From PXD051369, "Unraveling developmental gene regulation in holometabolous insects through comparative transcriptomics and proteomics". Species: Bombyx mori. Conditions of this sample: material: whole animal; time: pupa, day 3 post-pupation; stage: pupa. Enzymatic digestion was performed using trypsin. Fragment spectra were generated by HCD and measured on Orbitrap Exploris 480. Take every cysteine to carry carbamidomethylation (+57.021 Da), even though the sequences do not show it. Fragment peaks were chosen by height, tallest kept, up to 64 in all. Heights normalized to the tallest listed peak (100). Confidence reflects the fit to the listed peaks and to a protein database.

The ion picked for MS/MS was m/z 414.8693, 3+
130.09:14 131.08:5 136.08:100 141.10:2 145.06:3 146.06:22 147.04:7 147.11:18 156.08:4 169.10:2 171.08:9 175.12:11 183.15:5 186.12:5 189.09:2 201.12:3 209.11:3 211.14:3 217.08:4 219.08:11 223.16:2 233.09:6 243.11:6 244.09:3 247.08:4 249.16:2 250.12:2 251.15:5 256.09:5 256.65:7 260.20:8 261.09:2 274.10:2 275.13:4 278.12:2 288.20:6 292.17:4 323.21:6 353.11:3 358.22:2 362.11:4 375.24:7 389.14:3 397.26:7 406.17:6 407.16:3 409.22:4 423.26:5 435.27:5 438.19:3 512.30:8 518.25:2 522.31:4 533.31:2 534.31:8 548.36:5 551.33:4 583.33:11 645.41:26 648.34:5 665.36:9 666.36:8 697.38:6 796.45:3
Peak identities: 147.11 y(1)+ +K; 260.20 y(2)+ +L; 397.26 y(3)+ +H; 697.38 y(5)+ +YH; 796.45 y(6)+ +V; 130.09 y(1)-NH3+; 146.06 a(1)+; 145.06 internal GS; 189.09 internal SE-CO; 217.08 internal SE; 223.16 internal HL-CO; 251.15 internal HL; 256.09 internal GSE-H2O; 274.10 internal GSE; 275.13 internal HH; 438.19 internal YHH; 136.08 Y immonium
Possible sequences:
1. (ac)-MGSEVYHHLK: good, 85%
Modified residues: acetylation on the N-terminus
Error: -0.2 ppm
Bonds covered: 5 of 9
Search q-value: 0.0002
Order taken from the database: M1-E4, Y6-H7